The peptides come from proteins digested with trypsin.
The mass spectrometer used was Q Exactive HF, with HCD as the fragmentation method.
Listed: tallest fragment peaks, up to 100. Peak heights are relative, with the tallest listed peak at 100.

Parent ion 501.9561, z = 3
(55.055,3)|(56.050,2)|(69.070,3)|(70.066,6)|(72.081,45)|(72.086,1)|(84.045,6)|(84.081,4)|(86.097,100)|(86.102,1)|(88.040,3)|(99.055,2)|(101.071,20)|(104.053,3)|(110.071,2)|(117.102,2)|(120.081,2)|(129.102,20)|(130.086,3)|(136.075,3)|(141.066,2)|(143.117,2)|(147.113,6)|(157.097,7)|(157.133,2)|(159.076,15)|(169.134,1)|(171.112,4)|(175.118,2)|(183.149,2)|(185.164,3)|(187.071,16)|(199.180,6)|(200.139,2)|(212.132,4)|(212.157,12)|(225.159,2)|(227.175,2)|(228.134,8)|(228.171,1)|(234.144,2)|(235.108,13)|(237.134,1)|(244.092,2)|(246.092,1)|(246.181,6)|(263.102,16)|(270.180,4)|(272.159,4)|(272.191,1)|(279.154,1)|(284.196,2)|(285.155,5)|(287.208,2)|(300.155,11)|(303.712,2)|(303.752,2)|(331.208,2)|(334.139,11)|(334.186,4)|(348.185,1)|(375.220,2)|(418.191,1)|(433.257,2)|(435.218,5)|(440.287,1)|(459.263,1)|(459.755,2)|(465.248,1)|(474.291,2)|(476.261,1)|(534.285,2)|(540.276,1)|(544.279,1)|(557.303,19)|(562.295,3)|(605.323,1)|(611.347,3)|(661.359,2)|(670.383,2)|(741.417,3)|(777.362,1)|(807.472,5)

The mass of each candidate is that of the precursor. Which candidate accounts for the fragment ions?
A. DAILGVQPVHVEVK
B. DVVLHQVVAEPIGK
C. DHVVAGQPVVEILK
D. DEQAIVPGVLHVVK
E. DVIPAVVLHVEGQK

A, sequence DAILGVQPVHVEVK. Matched b and y fragment ions: 8 for A, 2 for B, 1 for C, 2 for D and 1 for E.

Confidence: high, 99%
Interpreted peaks:
ion	m/z
imm P	70.066
imm V	72.081
imm E-H2O	84.045
imm K-NH3	84.081
imm L/I	86.097
a1	88.040
imm Q	101.071
imm H	110.071
y1-H2O	129.102
y1-NH3	130.086
internal-LG-CO	143.117
y1	147.113
internal-GV	157.097
a2	159.076
internal-LG	171.112
b2	187.071
internal-IL-CO	199.180
internal-VQ-CO	200.139
internal-IL	227.175
internal-VQ	228.134
y2-H2O	228.171
internal-VH	237.134
y2	246.181
internal-LGV	270.180
a3	272.159
internal-ILG	284.196
internal-GVQ	285.155
b3	300.155
internal-PVH	334.186
y3	375.220
internal-PVHV	433.257
y8-H2O^2+	459.263
y8-NH3^2+	459.755
internal-VHVE	465.248
y4	474.291
internal-PVHVE	562.295
y5	611.347
y7	807.472